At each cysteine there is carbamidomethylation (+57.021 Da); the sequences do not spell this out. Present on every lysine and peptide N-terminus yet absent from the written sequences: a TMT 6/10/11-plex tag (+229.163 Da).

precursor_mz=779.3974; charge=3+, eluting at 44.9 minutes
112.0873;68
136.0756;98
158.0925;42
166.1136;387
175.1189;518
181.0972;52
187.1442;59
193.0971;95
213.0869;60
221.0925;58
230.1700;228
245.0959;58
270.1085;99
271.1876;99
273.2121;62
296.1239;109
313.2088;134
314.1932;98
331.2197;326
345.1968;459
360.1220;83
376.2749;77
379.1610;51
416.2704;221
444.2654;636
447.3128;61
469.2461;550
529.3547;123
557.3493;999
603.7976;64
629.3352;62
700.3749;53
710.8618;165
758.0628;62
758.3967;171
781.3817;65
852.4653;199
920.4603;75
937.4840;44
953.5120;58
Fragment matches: b3 at 557.3493; b2 at 444.2654; y8(2+) at 469.2461; y1 at 175.1189; b1 at 345.1968; y2(2+) at 166.1136; y2 at 331.2197; whole tag at 230.1700; a2 at 416.2704; b6-CH4SO at 852.4653; y13(2+) at 710.8618; y2-H2O at 313.2088; a3 at 529.3547; int(GPD) at 270.1085; y2-NH3 at 314.1932; imm. Y at 136.0756; int(GY-CO) at 193.0971; int(PM(ox)D) at 360.1220; y8-NH3 at 920.4603; imm. R-NH3 at 112.0873; y11(2+) at 603.7976; p-CH4SO(3+) at 758.0628; y5-NH3 at 629.3352; int(PD) at 213.0869; b7-CH4SO at 953.5120; int(GY) at 221.0925; int(PM(ox)) at 245.0959; y6-NH3 at 700.3749; y8 at 937.4840; y1-NH3 at 158.0925
ID: DVIPM(ox)DTLGPDGYATVDRR
Certainty: 0.90
Modified residues: oxidation on M5
Mass error: +1.0 ppm
Explained intensity: 88%
Cleavages seen: 8 of 18
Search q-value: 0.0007
Neutral mass: 2335.170 Da

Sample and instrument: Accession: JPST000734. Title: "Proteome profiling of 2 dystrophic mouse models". Material from Mus musculus was analysed. The sample: strain: C57BL/6 background; material: tibialis anterior muscle; health: mixed: healthy and Duchenne muscular dystrophy models; time: 16 weeks of age; multiplexed genotypes: wild type, mdx, mdx52 (3 mice each); fraction: IEF fraction 16. Digestion of the proteins employed trypsin. MS instrument: Q Exactive | fragmentation: HCD.